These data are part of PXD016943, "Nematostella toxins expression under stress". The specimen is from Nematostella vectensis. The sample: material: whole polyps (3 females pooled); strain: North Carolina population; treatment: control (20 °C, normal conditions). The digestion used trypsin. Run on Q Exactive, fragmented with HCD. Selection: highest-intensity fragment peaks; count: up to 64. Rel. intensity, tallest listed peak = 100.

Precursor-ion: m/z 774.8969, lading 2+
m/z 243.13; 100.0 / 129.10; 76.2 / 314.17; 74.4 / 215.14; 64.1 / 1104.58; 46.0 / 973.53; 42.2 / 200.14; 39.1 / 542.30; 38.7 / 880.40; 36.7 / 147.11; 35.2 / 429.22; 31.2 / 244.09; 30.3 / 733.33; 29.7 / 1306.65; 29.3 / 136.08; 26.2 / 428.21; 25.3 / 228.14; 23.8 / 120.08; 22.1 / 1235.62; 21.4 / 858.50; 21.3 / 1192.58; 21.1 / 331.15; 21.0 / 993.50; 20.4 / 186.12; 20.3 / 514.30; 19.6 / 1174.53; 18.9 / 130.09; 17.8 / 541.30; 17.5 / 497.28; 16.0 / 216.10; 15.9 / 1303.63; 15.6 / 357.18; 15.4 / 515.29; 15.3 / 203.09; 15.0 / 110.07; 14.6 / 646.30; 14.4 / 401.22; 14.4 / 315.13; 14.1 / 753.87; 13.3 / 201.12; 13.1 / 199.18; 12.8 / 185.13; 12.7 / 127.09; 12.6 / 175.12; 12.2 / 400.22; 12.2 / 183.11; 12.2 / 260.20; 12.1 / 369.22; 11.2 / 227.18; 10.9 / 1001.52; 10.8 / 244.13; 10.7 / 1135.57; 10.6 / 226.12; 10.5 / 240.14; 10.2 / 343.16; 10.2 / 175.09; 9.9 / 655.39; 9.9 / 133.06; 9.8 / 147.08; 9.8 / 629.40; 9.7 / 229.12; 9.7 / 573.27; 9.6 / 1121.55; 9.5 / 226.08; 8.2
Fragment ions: 147.11: y1+, 260.20: y2+, 629.40: y5+, 858.50: y7+, 973.53: y8+, 1104.58: y9+, 1235.62: y10+, 1306.65: y11+, 243.13: b2+, 314.17: b3+, 129.10: y1-H2O+, 130.09: y1-NH3+, 215.14: a2+
Top candidate: LEAMMDTQQQLIK
Probability correct: 0.99
Alternative assignments: nothing close
Modifications: none | Calculated monoisotopic mass: 1547.7688 Da | Order not shown by the fragments: L1-E2, T7-Q8, Q9-L11